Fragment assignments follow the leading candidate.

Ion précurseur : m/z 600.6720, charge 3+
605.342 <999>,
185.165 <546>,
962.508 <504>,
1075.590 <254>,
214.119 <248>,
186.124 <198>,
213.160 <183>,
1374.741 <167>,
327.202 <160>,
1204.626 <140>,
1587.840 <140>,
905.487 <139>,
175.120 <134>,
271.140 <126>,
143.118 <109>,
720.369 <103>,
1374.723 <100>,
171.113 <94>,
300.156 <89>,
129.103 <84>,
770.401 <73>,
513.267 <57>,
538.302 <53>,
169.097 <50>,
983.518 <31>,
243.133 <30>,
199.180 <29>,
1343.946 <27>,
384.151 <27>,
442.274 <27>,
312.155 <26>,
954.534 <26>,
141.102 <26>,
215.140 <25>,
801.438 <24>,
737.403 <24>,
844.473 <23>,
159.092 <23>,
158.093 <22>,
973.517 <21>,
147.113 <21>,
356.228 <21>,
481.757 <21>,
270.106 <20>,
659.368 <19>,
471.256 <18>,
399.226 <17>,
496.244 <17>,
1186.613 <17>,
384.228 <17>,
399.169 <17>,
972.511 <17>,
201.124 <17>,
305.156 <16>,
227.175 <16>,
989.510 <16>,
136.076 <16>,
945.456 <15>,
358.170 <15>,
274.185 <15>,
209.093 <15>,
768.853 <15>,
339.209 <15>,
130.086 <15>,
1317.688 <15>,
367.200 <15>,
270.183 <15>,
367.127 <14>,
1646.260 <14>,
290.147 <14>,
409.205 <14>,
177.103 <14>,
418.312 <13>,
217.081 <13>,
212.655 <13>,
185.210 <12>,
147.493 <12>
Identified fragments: imm(Y) at 136.076; int. PA-CO at 141.102; int. GL-CO at 143.118; y1-NH3 at 158.093; int. PA at 169.097; int. GL at 171.113; y1 at 175.120; a2 at 185.165; int. GK at 186.124; b2 at 213.160; int. VN at 214.119; int. LE-CO at 215.140; int. LE at 243.133; int. VGL at 270.183; int. NVG at 271.140; y2 at 274.185; int. GLE at 300.156; b3 at 327.202; int. LGGK at 356.228; int. GGKD at 358.170; int. NVGL at 384.228; int. VGLE at 399.226; y9 2+ at 481.757; y10 2+ at 538.302; y5 at 605.342; y12 2+ at 659.368; y6 at 720.369; y14 2+ at 737.403; y8 at 905.487; y9 at 962.508; y10 at 1075.590; y11-H2O at 1186.613; y11 at 1204.626; y13 at 1374.741; y15 at 1587.840
Call: IVNVGLELGGKDPAYVR
Posterior probability: 99%
Mods: none; Chemical formula: C81H134N22O24; Cleavages seen: 12 of 16; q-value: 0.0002; Observed mass: 1798.994 Da; Order taken from the database: I1-V2, G10-K11, P13-Y15

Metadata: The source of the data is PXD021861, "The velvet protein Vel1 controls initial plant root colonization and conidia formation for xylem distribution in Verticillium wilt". The biological source of the sample is Verticillium dahliae JR2. The sample: strain: JR2; material: mycelium; medium: potato dextrose medium; time: 72 h growth; extract: GFP-Trap affinity pull-down. Digestion enzyme: trypsin. Recorded on Q Exactive HF. Fragment peaks have been charge-reduced to 1+ wherever their charge could be determined.